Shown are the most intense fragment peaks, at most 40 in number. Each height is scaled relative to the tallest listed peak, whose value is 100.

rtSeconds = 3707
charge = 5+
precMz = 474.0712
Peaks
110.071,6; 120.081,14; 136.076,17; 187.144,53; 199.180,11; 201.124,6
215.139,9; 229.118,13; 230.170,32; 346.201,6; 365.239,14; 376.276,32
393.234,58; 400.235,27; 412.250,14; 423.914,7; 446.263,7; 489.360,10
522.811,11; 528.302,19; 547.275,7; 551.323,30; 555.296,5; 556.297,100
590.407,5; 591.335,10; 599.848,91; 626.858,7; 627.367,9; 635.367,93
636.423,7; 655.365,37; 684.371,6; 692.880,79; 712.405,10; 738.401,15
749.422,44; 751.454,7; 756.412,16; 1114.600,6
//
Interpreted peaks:
376.276	y1
489.360	y2
636.423	y3
751.454	y4
522.811	y6^2
551.323	y7^2
599.848	y8^2
400.235	y8^3
635.367	y9^2
423.914	y9^3
692.880	y10^2
749.422	y11^2
393.234	b1
556.297	b2
655.365	b3
756.412	b4
591.335	y8-NH3^2
626.858	y9-NH3^2
684.371	y10-NH3^2
738.401	b4-H2O
365.239	a1
528.302	a2
627.367	a3
187.144	TI-CO internal
201.124	VT internal
215.139	TI internal
229.118	ID internal
110.071	Imm-H
120.081	Imm-F
136.076	Imm-Y
230.170	cleaved tag
Peptide: (+229.16)-YYVTIIDAPGHRDFIK(+229.16) [firm]
Elemental formula: C106[13C]8H174N24[15N]2O28
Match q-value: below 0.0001
Measured neutral mass: 2365.320 Da
Order taken from the database: H11-R12

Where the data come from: The sample was prepared from Homo sapiens. Sample details: material: cultured cells. Cleaved with trypsin. Instrument: Orbitrap Fusion Lumos; fragmentation: HCD.